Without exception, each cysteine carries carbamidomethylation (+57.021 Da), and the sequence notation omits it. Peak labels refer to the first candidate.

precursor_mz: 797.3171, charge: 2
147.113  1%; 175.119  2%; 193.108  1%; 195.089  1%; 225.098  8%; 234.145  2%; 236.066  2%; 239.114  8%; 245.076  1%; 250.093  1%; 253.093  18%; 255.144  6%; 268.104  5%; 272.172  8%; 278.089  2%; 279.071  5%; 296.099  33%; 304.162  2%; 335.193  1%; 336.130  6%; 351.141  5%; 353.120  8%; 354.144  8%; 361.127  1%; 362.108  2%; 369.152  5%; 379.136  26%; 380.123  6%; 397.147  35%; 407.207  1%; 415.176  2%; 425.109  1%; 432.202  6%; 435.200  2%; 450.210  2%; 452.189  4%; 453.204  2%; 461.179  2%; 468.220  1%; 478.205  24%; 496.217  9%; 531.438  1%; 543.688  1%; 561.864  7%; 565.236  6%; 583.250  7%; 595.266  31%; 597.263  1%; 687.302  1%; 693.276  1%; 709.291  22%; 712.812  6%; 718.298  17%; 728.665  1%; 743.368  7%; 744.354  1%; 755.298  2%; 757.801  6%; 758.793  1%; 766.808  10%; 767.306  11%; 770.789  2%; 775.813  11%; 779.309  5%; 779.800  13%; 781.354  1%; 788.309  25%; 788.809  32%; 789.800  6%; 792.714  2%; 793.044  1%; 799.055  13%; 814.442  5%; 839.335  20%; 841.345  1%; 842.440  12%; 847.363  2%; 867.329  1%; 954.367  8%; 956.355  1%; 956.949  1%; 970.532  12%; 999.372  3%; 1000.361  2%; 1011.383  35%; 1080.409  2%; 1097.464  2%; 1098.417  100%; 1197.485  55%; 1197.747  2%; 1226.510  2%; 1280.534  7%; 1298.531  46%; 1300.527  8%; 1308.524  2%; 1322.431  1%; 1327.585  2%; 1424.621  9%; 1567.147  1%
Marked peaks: y9 at 1098.417, y10 at 1197.485, y11 at 1298.531, y8 at 1011.383, b3 at 397.147, b2 at 296.099, parent-NH3 2+ at 788.809, y4 at 595.266, b3-H2O at 379.136, parent-H2O 2+ at 788.309, b4-H2O at 478.205, y12-H2O 2+ at 709.291, y6 at 839.335, y12 2+ at 718.298, b4 at 496.217, y2 at 272.172, y7 at 954.367, internal HT at 239.114, b5 at 583.250, b5-H2O at 565.236, y3 at 432.202, y2-NH3 at 255.144, a3 at 369.152, a2 at 268.104, b9 at 999.372, b2-H2O at 278.089, y3-NH3 at 415.176, y1 at 175.119, y9-H2O at 1080.409, b7 at 755.298, a4 at 468.220, internal DE at 245.076
Putative peptide: (carb)-DHTVSGDEDYCPR
Reliability: 0.99
PTMs: carbamylation on the N-terminus | Theoretical neutral mass: 1592.6161 Da | Precursor error: +2.2 ppm | Intensity explained: 68% | Cleavages seen: 11 of 12 | Source protein: Tyrosine-protein kinase BAZ1B (BAZ1B, Q9UIG0) | Taxon: Homo sapiens | Measured neutral mass: 1592.620 Da | Order not shown by the fragments: E8-D9

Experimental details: Organism: Homo sapiens. For digestion, trypsin was used. Peptide fragmentation: HCD.